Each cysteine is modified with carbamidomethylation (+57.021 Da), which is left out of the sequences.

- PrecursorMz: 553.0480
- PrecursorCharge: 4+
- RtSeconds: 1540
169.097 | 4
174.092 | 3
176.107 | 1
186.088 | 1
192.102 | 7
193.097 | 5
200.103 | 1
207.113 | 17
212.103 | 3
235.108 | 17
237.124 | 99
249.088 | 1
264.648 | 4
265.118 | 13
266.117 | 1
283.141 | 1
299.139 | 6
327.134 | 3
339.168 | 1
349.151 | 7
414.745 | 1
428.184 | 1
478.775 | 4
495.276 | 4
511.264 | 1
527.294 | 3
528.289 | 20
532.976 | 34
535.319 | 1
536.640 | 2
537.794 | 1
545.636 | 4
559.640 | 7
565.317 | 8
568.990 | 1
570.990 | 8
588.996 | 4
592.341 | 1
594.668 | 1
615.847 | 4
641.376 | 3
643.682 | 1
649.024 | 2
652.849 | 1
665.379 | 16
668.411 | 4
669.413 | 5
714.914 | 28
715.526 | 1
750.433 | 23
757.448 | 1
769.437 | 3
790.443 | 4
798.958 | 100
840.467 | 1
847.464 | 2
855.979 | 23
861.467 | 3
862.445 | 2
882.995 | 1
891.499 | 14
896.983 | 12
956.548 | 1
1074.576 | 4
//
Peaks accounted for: 528.289 (y4) | 264.648 (y4²⁺) | 641.376 (y5 +I) | 769.437 (y6 +Q) | 840.467 (y7 +A) | 1074.576 (y9 +PH) | 537.794 (y9²⁺) | 615.847 (y10²⁺ +R) | 665.379 (y11²⁺ +V) | 714.914 (y12²⁺ +V) | 750.433 (y13²⁺ +A) | 798.958 (y14²⁺ +P) | 532.976 (y14³⁺) | 855.979 (y15²⁺ +N) | 570.990 (y15³⁺) | 891.499 (y16²⁺ +A) | 594.668 (y16³⁺) | 649.024 (y17³⁺ +Y) | 265.118 (b2 +TY) | 428.184 (b3 +Y) | 511.264 (y4-NH3) | 790.443 (y14-NH3²⁺) | 847.464 (y15-NH3²⁺) | 237.124 (a2) | 169.097 (internal PA) | 186.088 (internal AN) | 200.103 (internal AQ) | 207.113 (internal YA-CO) | 212.103 (internal NP) | 235.108 (internal YA) | 283.141 (internal ANP) | 299.139 (internal YY-CO) | 327.134 (internal YY) | 349.151 (internal YAN)
Possible identities:
1. TYYANPAVVRPHAQIPQRQ (secure, 99%)
Theoretical neutral mass: 2208.1552 Da | Share of listed intensity explained: 84% | Backbone bonds with an ion: 13 of 18 | Source protein: Kappa-casein (CSN3, P07498) | Location: 79-97 | Organism: Homo sapiens | Precursor neutral mass: 2208.163 Da

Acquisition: Sample species: Homo sapiens. The study asks whether peptides from dietary cow's milk proteins pass into human breast milk. Breast milk from mothers drinking a cup of bovine milk daily was compared, in blinded assays, with milk from mothers on a strict dairy-free diet, using LC-MS/MS peptide identification alongside Western blot and ELISA. Peptide fragmentation: HCD.